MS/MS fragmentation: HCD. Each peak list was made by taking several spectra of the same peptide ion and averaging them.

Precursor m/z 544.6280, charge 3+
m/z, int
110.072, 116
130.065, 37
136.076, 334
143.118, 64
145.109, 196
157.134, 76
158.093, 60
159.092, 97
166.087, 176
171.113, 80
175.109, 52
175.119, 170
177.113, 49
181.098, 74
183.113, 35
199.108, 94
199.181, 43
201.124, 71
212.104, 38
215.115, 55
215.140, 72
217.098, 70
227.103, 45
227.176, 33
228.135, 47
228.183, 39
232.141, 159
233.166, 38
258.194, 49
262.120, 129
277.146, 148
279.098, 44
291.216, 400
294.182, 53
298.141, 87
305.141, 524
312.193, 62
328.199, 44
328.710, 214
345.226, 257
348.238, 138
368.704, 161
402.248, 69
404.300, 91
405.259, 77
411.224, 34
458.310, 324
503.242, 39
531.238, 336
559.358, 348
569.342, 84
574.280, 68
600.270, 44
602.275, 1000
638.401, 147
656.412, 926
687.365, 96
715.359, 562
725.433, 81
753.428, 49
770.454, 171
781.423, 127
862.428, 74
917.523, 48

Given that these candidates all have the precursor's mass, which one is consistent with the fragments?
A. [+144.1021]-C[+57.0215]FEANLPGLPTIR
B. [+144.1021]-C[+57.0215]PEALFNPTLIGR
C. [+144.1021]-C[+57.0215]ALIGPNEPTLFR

B. The b and y ions that match come to 4 for A, 14 for B and 2 for C.

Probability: 0.99
Identified fragments:
  175.119 y1
  232.141 y2
  345.226 y3
  458.310 y4
  559.358 y5
  656.412 y6
  328.710 y6++
  770.454 y7
  917.523 y8
  305.141 b1
  531.238 b3
  602.275 b4
  715.359 b5
  862.428 b6
  158.093 y1-NH3
  215.115 y2-NH3
  328.199 y3-NH3
  638.401 y6-H2O
  753.428 y7-NH3
  277.146 a1
  503.242 a3
  574.280 a4
  687.365 a5
  143.118 int. IG-CO
  171.113 int. IG
  181.098 int. PT-H2O
  199.108 int. PT
  199.181 int. LI-CO
  212.104 int. NP
  215.140 int. TL
  227.103 int. PE
  227.176 int. LI
  262.120 int. FN
  294.182 int. PTL-H2O
  298.141 int. PEA
  312.193 int. PTL
  411.224 int. PEAL
  145.109 intact tag